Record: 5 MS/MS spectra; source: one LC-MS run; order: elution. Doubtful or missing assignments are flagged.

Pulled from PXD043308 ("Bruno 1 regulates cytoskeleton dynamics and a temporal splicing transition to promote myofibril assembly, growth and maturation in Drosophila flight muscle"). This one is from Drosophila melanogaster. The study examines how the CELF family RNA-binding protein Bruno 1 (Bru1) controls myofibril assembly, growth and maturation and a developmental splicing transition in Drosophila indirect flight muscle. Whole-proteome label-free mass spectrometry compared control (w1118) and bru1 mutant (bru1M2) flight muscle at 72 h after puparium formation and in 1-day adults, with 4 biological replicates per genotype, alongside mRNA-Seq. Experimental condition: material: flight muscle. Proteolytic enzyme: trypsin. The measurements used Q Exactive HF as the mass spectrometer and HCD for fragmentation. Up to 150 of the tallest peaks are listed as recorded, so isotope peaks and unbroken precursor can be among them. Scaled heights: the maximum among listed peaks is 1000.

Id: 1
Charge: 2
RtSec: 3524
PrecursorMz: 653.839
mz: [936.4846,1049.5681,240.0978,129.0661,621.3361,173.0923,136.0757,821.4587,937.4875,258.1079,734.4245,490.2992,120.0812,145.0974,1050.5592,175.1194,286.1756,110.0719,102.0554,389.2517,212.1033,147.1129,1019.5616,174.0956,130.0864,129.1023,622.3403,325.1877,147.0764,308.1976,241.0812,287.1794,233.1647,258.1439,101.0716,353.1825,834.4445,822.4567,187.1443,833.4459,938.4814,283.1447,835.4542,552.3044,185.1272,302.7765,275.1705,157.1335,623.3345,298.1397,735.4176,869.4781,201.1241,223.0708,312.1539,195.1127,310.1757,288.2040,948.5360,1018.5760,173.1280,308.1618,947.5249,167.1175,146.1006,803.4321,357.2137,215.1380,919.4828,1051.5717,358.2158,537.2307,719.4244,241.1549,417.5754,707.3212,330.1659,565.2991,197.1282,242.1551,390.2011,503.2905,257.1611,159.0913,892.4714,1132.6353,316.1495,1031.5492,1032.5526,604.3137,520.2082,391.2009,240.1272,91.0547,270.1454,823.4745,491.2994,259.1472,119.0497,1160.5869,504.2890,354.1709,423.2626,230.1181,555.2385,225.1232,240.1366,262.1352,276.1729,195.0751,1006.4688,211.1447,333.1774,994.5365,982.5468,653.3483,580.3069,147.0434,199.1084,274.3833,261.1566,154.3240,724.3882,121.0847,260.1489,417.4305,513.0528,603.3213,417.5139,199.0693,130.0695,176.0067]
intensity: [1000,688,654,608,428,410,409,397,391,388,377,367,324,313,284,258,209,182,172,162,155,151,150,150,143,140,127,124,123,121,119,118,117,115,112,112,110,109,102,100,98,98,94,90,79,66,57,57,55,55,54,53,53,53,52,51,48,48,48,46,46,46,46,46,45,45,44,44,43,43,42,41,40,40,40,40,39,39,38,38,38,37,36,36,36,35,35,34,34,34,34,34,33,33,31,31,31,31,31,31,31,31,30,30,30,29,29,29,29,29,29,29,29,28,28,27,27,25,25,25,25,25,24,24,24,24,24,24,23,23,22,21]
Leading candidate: not identified

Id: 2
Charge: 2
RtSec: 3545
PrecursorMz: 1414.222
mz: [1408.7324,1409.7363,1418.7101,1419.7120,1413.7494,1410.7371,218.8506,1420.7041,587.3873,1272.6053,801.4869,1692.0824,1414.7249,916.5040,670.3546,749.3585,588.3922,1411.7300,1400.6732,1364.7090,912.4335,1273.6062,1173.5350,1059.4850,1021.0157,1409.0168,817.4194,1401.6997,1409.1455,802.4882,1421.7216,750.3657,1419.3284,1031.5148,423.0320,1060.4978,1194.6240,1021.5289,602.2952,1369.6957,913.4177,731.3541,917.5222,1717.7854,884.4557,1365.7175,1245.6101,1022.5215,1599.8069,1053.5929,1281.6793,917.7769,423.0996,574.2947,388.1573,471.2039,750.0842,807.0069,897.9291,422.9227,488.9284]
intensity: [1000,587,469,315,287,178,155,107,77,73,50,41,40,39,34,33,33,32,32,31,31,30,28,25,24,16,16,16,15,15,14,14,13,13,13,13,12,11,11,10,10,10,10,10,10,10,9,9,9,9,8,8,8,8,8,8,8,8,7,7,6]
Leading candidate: not identified

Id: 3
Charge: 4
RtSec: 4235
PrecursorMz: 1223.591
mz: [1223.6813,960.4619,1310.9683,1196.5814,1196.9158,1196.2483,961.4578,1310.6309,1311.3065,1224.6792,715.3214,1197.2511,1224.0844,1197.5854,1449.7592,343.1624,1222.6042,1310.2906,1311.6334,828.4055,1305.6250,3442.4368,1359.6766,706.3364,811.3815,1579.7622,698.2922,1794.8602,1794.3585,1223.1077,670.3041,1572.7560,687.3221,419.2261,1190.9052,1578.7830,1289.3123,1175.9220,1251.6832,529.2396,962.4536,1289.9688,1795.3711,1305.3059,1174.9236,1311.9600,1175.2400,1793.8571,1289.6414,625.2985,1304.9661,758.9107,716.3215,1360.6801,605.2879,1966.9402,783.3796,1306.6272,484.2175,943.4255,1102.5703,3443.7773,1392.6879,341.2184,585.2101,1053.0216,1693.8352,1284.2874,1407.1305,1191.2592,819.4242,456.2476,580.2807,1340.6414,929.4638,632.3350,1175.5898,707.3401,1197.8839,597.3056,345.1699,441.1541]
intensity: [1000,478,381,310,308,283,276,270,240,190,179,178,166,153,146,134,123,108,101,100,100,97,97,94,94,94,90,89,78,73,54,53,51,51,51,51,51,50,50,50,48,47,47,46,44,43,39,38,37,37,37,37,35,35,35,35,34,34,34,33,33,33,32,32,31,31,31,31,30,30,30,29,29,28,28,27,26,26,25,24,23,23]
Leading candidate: none found

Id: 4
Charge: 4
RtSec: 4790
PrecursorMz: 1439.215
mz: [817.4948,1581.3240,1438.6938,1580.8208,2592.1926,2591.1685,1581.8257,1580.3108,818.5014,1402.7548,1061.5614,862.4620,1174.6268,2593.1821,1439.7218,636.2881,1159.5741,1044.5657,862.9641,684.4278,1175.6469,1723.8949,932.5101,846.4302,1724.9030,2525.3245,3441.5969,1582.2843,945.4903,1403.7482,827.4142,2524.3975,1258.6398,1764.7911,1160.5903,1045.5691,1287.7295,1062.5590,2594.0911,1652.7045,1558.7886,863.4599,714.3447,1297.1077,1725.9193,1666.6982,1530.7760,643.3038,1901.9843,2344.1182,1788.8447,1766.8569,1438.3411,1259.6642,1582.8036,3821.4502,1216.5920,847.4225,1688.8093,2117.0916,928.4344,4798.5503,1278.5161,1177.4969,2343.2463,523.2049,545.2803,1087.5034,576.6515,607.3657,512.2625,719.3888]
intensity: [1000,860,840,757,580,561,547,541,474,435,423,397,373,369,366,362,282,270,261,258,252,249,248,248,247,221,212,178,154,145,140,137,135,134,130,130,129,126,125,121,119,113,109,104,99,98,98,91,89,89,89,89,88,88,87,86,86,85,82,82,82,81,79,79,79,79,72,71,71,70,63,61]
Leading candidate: none found

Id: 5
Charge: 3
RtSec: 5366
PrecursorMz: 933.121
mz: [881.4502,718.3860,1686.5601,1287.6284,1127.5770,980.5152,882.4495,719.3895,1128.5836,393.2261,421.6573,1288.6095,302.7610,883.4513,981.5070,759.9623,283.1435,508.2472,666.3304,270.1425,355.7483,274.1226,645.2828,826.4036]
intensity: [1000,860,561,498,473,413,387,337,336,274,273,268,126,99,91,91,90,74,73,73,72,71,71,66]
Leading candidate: unidentified